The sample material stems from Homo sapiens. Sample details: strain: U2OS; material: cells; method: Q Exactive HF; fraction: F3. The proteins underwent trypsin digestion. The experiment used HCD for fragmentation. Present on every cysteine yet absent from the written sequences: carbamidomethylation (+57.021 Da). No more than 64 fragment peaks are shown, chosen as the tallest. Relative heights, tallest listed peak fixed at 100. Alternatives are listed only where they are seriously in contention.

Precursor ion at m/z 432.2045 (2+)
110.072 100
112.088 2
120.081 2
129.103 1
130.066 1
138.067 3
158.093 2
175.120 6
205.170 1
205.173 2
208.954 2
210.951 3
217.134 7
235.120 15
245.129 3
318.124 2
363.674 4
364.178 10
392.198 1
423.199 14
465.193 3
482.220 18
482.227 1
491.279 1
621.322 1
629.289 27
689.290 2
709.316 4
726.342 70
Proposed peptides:
1. HPFFCR: fairly high, 95%
Modified residues: only the fixed ones
Elemental formula: C40H54N12O8S
Calculated monoisotopic mass: 862.3908 Da
Cleavages seen: 4 of 5
Source protein: Zinc finger protein 142 (ZNF142, P52746)
Residues: 1619-1624
Taxon: Homo sapiens
Order taken from the database: F4-C5
Fragment ions: y1+ at 175.120 | y3+ at 482.220 | y4+ at 629.289 | y5+ at 726.342 | y5++ at 363.674 | b2+ at 235.120 | b5+ at 689.290 | y1-NH3+ at 158.093 | y2-NH3+ at 318.124 | y3-NH3+ at 465.193 | y5-NH3+ at 709.316 | b3-H2O+ at 364.178 | precursor-H2O++ at 423.199 | int. PF-CO at 217.134 | int. PF at 245.129 | int. PFF at 392.198 | imm. H at 110.072 | imm. R-NH3 at 112.088 | imm. F at 120.081